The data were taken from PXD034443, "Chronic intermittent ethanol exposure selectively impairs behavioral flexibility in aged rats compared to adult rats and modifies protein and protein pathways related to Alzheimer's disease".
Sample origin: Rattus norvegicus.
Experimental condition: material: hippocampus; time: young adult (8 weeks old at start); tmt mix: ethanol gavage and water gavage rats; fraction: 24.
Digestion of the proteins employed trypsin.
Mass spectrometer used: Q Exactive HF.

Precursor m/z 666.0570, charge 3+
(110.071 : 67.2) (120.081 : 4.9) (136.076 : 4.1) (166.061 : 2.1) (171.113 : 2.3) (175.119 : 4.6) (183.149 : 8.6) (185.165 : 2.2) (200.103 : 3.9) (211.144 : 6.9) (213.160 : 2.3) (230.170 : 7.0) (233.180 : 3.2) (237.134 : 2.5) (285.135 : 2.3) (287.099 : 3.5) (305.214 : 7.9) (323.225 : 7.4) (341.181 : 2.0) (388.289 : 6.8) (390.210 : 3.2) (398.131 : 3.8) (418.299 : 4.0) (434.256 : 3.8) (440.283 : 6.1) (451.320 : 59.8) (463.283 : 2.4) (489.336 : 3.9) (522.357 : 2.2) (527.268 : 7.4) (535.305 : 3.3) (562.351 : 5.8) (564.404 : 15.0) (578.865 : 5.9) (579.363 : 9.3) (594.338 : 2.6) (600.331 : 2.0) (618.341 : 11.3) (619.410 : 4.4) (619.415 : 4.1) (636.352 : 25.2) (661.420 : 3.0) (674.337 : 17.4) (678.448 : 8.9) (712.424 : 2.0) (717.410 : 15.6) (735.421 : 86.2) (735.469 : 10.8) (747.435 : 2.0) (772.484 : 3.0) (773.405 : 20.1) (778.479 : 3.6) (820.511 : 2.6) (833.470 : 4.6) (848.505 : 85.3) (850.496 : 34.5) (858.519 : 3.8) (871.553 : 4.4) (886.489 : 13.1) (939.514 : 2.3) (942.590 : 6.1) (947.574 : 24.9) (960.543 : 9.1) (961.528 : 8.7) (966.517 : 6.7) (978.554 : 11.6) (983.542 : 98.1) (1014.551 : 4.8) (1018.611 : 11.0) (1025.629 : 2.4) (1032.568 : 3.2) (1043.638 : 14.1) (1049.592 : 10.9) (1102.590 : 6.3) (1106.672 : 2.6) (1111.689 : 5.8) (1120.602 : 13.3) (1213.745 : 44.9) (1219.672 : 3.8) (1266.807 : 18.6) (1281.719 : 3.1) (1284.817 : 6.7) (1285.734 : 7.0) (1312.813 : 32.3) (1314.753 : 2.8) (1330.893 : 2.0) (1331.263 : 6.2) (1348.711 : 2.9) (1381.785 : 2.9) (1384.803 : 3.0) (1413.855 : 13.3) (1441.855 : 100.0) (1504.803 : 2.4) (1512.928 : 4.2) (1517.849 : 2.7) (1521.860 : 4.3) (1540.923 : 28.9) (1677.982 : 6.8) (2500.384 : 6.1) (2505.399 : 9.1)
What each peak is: 735.42: b4 | 848.51: b5 | 451.32: y1 | 850.50: y5 | 636.35: b3 | 947.57: b6 | 717.41: b4-H2O | 564.40: y2 | 978.55: y6 | 618.34: b3-H2O | 1018.61: b7 | 1049.59: y7 | 735.47: y4 | 960.54: y6-H2O | 678.45: y3 | 961.53: y6-NH3 | 305.21: cleaved tag | 833.47: y5-NH3 | 434.26: b1 | 287.10: internal DGN | 535.31: b2 | 1032.57: y7-NH3 | 661.42: y3-NH3 | 820.51: a5
Sequences that fit: {"(tmtpro)-ETTVLVAQDGNIK(tmtpro)": "almost certain, 99%"}
Molecular formula: C75[13C]14H152N18[15N]4O28; Theoretical neutral mass: 1995.1498 Da; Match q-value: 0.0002; Order taken from the database: none